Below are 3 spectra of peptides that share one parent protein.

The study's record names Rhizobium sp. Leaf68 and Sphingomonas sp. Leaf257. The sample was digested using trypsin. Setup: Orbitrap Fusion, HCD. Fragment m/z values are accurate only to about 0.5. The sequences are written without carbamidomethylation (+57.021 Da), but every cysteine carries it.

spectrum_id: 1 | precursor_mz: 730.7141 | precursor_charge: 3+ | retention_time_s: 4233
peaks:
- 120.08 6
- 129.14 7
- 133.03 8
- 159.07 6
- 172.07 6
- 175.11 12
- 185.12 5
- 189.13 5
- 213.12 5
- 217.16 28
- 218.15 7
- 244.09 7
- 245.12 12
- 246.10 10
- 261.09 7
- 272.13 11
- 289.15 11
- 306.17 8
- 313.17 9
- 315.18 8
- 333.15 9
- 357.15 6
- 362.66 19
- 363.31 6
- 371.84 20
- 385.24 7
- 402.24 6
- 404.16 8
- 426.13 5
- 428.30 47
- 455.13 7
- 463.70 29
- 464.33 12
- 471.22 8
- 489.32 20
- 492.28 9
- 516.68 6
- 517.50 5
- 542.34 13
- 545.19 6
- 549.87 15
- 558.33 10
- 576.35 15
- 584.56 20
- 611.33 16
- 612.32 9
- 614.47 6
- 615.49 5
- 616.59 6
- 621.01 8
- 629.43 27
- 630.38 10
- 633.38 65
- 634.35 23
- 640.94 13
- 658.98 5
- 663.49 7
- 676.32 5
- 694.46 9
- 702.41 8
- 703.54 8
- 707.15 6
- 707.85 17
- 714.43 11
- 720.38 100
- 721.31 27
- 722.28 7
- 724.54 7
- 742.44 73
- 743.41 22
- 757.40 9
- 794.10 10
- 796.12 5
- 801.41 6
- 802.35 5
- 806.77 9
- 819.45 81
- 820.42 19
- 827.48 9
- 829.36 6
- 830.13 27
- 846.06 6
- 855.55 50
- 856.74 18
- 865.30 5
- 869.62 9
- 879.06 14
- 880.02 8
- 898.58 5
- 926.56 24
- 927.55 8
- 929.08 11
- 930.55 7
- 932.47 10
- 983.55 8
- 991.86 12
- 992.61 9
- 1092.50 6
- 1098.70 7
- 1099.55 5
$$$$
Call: RGSAVASLIAGDCIVSGSSINR [high]
Peak assignments:
m/z 129.14: a1
m/z 175.11: y1
m/z 289.15: y2
m/z 315.18: b7++
m/z 371.84: b8++
m/z 385.24: y3-NH3
m/z 402.24: y3
m/z 428.30: b9++
m/z 471.22: b5 or y4-H2O
m/z 489.32: y4
m/z 492.28: b11++
m/z 542.34: b6
m/z 549.87: b12++
m/z 558.33: y5-H2O
m/z 576.35: y5
m/z 611.33: b7-H2O
m/z 621.01: b13-H2O++
m/z 629.43: b7
m/z 630.38: b7 13C
m/z 633.38: y6
m/z 634.35: y6 13C
m/z 702.41: y7-H2O
m/z 714.43: a8
m/z 720.38: y7
m/z 721.31: y7 13C
m/z 742.44: b8
m/z 743.41: b8 13C
m/z 801.41: y8-H2O
m/z 819.45: y8
m/z 820.42: y8 13C
m/z 855.55: b9
m/z 856.74: b9 13C
m/z 898.58: a10
m/z 926.56: b10
m/z 927.55: b10 13C
m/z 932.47: y9
m/z 983.55: b11
m/z 1092.50: y10
m/z 1098.70: b12
m/z 1099.55: b12 13C

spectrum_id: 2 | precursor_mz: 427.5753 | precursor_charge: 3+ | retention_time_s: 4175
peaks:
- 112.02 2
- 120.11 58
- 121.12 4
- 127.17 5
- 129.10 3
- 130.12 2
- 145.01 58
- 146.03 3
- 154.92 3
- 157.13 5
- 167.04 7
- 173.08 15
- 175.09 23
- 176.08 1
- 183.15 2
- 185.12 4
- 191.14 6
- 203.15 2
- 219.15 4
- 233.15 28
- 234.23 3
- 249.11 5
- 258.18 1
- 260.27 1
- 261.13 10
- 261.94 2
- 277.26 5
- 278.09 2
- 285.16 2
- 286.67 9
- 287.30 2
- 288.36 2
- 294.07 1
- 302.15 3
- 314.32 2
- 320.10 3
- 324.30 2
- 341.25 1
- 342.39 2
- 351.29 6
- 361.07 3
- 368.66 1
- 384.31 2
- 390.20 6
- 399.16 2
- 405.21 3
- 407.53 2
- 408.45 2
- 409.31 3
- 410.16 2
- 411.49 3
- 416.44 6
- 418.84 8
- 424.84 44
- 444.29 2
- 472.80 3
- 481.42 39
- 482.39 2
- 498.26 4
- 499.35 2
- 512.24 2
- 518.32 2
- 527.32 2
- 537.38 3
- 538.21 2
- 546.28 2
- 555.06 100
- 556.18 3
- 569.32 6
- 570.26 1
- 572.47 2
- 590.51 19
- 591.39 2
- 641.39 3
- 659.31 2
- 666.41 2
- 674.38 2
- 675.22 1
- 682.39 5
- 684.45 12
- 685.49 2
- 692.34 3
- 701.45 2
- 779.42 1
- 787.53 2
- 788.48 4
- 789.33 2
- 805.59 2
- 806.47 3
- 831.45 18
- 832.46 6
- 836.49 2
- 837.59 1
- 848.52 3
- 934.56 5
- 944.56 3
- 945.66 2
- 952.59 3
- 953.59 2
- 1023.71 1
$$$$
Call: TAFLFEQLRR [high]
Peak assignments:
m/z 120.11: Imm-F
m/z 145.01: a2
m/z 173.08: b2
m/z 175.09: y1
m/z 286.67: y4++
m/z 302.15: b3-H2O
m/z 320.10: b3
m/z 351.29: y5++
m/z 424.84: y6++
m/z 481.42: y7++
m/z 555.06: y8++
m/z 572.47: y4
m/z 590.51: y9++
m/z 684.45: y5-NH3
m/z 685.49: y5-NH3 13C
m/z 701.45: y5
m/z 831.45: y6-NH3
m/z 832.46: y6-NH3 13C
m/z 848.52: y6

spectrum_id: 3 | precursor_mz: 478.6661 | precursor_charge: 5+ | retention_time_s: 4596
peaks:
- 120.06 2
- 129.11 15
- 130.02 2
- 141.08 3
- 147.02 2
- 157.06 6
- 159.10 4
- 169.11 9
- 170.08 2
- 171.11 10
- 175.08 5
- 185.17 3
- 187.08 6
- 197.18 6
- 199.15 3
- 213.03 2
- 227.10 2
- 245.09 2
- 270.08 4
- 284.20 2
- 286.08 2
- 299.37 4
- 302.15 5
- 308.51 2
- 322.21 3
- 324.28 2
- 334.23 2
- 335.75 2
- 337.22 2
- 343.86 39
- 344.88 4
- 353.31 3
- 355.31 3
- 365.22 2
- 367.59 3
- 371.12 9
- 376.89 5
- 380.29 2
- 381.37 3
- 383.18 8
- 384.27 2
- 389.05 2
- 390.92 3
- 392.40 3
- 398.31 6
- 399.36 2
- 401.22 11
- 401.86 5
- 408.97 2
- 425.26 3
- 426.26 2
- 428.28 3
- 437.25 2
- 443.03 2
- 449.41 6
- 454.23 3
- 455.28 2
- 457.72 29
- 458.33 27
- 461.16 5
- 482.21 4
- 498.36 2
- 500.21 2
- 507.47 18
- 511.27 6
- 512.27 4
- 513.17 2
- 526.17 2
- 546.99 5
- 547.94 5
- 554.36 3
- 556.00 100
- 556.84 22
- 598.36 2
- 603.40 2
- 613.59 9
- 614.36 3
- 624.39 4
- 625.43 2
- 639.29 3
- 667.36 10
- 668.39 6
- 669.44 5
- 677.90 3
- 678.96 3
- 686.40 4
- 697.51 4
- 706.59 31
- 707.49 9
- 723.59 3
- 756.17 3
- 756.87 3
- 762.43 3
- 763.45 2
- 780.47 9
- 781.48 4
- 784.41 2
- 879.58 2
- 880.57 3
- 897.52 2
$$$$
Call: GVKIPDGLVVGEDPVLDAHRFR [high]
Peak assignments:
m/z 120.06: Imm-F
m/z 129.11: a2
m/z 175.08: y1
m/z 322.21: y2
m/z 343.86: y5++
m/z 398.31: b4
m/z 401.22: y6++
m/z 457.72: y7++
m/z 507.47: y8++
m/z 556.00: y9++
m/z 613.59: y10++
m/z 667.36: b7
m/z 686.40: y5
m/z 706.59: y12++
m/z 780.47: b8
m/z 781.48: b8 13C

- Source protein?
  Glucose-1-phosphate adenylyltransferase (glgC, A0A7Y7UR24, Sphingomonas sanguinis).

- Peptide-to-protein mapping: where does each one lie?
  TAFLFEQLRR (213-222), RGSAVASLIAGDCIVSGSSINR (319-340), GVKIPDGLVVGEDPVLDAHRFR (380-401).

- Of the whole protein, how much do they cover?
  A total of 54 of 420 residues (13%).